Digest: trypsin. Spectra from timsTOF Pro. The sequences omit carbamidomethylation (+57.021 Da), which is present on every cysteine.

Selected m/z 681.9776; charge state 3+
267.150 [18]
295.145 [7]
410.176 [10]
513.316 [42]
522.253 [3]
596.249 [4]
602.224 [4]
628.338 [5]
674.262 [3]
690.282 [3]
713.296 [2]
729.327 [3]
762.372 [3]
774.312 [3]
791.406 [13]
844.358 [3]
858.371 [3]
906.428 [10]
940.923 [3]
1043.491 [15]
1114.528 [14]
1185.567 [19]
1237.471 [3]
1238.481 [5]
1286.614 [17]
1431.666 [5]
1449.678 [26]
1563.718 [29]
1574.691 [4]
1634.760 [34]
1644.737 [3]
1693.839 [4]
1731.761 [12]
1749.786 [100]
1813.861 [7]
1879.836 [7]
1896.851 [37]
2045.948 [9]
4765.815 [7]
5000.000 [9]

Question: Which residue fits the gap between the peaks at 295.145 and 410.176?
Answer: That is a gap of 115.031, so it matches aspartate (D) (residue mass 115.027).

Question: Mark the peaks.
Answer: {"y5": 513.316, "y6 +D": 628.338, "y7 +Y": 791.406, "y8 +D": 906.428, "y9 +H": 1043.491, "y9^2": 522.253, "y10 +A": 1114.528, "y11 +A": 1185.567, "y12 +T": 1286.614, "y13 +Y": 1449.678, "y14 +N": 1563.718, "y15 +A": 1634.760, "y16 +D": 1749.786, "y17 +F": 1896.851, "b2 +FF": 295.145, "b3 +D": 410.176, "y13-18": 1431.666, "y16-18": 1731.761, "y17-17": 1879.836, "a2": 267.150}

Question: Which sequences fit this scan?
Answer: FFDANYTAAHDYDPVAAR
Match confidence: firm

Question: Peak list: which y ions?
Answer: y5, y6, y7, y8, y9, y10, y11, y12, y13, y14, y15, y16 and y17.

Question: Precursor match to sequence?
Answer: Compared with the calculated m/z (681.9780), the error amounts to -0.6 ppm.